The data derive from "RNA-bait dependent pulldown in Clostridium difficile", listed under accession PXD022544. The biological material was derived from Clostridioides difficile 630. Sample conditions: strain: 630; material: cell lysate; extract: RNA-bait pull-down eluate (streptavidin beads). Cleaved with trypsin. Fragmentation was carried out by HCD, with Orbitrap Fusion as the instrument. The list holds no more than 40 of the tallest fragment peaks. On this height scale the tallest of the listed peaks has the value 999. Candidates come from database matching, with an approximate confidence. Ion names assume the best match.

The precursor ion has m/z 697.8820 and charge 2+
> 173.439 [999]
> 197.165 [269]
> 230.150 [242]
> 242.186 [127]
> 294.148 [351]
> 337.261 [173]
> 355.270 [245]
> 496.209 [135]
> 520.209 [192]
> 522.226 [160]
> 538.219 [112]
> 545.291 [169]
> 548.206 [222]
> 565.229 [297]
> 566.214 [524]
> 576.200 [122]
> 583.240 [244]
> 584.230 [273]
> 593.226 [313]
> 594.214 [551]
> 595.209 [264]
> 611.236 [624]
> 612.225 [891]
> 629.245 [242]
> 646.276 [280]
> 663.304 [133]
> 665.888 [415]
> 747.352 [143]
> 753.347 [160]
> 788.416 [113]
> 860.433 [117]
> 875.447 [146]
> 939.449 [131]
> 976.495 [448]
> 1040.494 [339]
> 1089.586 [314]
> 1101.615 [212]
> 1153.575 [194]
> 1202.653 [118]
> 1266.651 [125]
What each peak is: 294.15 (y2 +M[+15.9949]K) | 496.21 (y4 +SD) | 753.35 (y6 +KE) | 939.45 (y8 +SV) | 1040.49 (y9 +T) | 1153.58 (y10 +I) | 1266.65 (y11 +L) | 242.19 (b2 +KL) | 355.27 (b3 +I) | 1101.62 (b10) | 230.15 (y2-CH4SO) | 788.42 (y7-CH4SO) | 875.45 (y8-CH4SO) | 976.50 (y9-CH4SO) | 1089.59 (y10-CH4SO) | 337.26 (b3-H2O)
Peptide candidates:
1) KLITSVKESDM[+15.9949]K (prob. 0.99)
Backbone bonds with an ion: 7 of 11
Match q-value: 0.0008
Source protein: Phosphoenolpyruvate-protein phosphotransferase (ptsI, Q183J1)
Residues: 534-545
Observed mass: 1393.749 Da
Stretches of unproven order: S5-V6, K7-E8, S9-D10, M11-K12